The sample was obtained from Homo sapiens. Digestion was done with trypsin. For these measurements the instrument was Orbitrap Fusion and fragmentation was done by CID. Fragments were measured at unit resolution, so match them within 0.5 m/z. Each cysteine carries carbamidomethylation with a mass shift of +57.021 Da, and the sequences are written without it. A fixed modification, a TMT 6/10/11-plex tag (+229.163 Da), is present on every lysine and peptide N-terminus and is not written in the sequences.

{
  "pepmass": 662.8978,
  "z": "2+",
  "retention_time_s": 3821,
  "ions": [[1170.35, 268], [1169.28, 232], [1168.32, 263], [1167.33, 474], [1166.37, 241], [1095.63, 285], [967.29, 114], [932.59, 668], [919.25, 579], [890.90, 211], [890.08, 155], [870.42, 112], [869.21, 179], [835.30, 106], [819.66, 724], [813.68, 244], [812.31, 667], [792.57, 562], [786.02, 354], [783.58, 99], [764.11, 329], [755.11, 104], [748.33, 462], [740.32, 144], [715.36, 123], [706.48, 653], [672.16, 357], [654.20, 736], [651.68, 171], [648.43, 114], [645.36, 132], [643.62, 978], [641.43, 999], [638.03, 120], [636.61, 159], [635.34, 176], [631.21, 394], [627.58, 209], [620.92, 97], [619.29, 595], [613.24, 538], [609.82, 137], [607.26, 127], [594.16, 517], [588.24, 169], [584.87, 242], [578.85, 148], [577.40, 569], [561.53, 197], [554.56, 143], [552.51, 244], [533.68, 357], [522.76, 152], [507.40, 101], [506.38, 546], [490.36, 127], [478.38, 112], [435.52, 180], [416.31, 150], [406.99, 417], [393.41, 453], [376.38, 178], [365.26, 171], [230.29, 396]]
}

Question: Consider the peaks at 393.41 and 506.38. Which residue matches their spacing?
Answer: gap=112.97; residue=leucine or isoleucine (L/I); residue mass=113.08

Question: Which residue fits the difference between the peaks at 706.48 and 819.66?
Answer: The difference is 113.18, which corresponds to leucine or isoleucine (L/I), residue mass 113.08.

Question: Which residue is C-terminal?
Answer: K, that is, lysine.

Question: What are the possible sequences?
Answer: YLIESNK
Estimated probability: 0.99
Other contenders: none in contention

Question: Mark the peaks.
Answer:
ion	m/z
a1	365.26
y1	376.38
b1	393.41
a2	478.38
y2	490.36
b2	506.38
b2 iso1	507.40
y3	577.40
b3	619.29
p-18^2	654.20
y4	706.48
b4	748.33
y5	819.66
y6	932.59